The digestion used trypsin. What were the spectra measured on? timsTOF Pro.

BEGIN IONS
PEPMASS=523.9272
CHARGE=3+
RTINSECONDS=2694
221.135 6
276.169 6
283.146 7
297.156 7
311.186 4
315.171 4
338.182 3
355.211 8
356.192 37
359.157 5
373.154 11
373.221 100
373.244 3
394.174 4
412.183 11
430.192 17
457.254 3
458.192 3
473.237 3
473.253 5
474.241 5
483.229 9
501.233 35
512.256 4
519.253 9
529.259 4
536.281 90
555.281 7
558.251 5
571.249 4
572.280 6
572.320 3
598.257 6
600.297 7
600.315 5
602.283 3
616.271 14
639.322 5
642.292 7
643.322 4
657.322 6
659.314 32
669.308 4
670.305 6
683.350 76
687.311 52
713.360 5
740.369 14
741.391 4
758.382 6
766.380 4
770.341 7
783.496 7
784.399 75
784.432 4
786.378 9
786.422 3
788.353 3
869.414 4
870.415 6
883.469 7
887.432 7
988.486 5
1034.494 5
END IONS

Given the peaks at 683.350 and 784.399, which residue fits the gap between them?
The spacing comes out at 101.049. That corresponds to threonine (T), residue mass 101.048.

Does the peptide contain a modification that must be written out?
No, nothing to report.

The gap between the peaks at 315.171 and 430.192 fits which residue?
Observed 115.021, residue mass 115.027, matched to aspartate (D).

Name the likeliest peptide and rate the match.
ADKDAWVTFYPTR
Certainty: almost certain

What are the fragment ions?
276.169 (y2); 297.156 (b3-18); 315.171 (b3); 355.211 (y3-18); 356.192 (y3-17); 359.157 (DKD internal); 373.154 (DAW internal); 373.221 (y3); 412.183 (b4-18); 430.192 (b4); 473.237 (a5); 483.229 (b5-18); 501.233 (b5); 519.253 (y4-17); 536.281 (y4); 659.314 (a6); 669.308 (b6-18); 683.350 (y5); 687.311 (b6); 758.382 (a7); 766.380 (y6-18); 784.399 (y6); 786.378 (b7); 869.414 (b8-18); 870.415 (b8-17); 883.469 (y7); 887.432 (b8); 1034.494 (b9)

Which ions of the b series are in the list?
b3, b4, b5, b6, b7, b8 and b9.